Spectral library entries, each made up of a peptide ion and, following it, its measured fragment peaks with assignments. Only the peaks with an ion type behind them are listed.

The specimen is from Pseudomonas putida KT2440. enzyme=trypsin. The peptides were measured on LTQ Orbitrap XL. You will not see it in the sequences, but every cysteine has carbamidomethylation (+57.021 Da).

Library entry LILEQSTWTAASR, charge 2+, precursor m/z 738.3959
199.180	97	a2
215.138	4	internal-LE-CO
227.174	100	b2
243.133	22	internal-LE
333.189	4	y3
340.260	9	b3
371.191	4	internal-LEQ
404.226	4	y4
505.268	25	y5
691.351	17	y6
792.398	20	y7
879.428	59	y8
1007.488	58	y9
1136.532	49	y10
1249.609	59	y11
ID confidence: 0.99

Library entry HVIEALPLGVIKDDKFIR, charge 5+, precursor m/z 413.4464
175.119	15	y1
183.149	62	internal-LP-CO
209.139	21	a2
211.143	5	internal-LP
237.135	46	b2
332.208	23	b3-H2O
339.699	19	y5(2+)
350.220	9	b3
435.270	20	y3
461.262	16	y7(2+)
467.612	62	y12(3+)
479.262	31	b4
517.803	22	y8(2+)
550.298	96	b5
563.366	18	y4
595.846	100	y10(2+)
652.387	51	y11(2+)
678.385	10	y5
793.422	31	y6
921.514	20	y7
ID confidence: 0.99

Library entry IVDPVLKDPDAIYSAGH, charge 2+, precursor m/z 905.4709
156.076	78	y1
213.098	48	y2
312.155	8	internal-VDP
371.168	28	y4
534.227	19	y5
741.879	100	y14(2+)
799.392	16	y15(2+)
880.507	7	b8
930.423	52	y9
1045.454	29	y10
1173.552	38	y11
1286.645	14	y12
ID confidence: 0.99

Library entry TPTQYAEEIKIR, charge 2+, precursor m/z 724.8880
171.112	55	a2
175.118	32	y1
199.107	51	b2
230.111	15	internal-TQ
616.834	7	y10-H2O(2+)
625.834	16	y10(2+)
674.366	71	y11(2+)
715.888	15	parent-H2O(2+)
716.382	16	parent-NH3(2+)
787.467	25	y6
858.502	95	y7
1021.566	100	y8
1149.623	28	y9
1250.666	36	y10
ID confidence: 0.99